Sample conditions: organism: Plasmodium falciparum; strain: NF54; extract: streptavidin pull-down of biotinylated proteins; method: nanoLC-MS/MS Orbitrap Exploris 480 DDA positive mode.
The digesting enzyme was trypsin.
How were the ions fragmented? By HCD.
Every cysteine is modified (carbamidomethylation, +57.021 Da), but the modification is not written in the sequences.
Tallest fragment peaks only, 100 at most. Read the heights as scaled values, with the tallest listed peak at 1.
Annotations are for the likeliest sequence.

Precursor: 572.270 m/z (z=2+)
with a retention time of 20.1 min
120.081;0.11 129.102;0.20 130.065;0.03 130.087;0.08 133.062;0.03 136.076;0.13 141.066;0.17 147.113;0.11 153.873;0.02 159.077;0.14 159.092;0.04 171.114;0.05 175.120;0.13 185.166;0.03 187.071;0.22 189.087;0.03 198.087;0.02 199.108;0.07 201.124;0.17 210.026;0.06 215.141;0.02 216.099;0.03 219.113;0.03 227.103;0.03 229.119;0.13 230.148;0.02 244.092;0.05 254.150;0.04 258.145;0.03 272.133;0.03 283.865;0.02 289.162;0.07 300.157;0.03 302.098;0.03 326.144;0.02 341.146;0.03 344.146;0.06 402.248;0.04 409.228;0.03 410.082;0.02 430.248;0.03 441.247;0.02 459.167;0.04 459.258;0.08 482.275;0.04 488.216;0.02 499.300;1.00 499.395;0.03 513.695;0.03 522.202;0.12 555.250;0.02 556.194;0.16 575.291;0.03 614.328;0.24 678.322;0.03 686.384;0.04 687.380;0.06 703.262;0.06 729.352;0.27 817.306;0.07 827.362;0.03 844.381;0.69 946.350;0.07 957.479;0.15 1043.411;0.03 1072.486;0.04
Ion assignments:
* 175.120 = y1 +R
* 289.162 = y2 +N
* 402.248 = y3 +I
* 499.300 = y4 +P
* 614.328 = y5 +D
* 729.352 = y6 +D
* 844.381 = y7 +D
* 1072.486 = y9 +DI
* 187.071 = b2 +AD
* 300.157 = b3 +I
* 272.133 = y2-17
* 482.275 = y4-17
* 827.362 = y7-17
* 159.077 = a2
* 201.124 = int(DI-28)
* 229.119 = int(DI)
* 344.146 = int(DID)
Peptide call: ADIDDDPINR, near certain
Mods: none
Formula: C46H74N14O20
Matched intensity: 56%
Bond coverage: 9 of 9
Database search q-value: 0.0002
Stretches of unproven order: none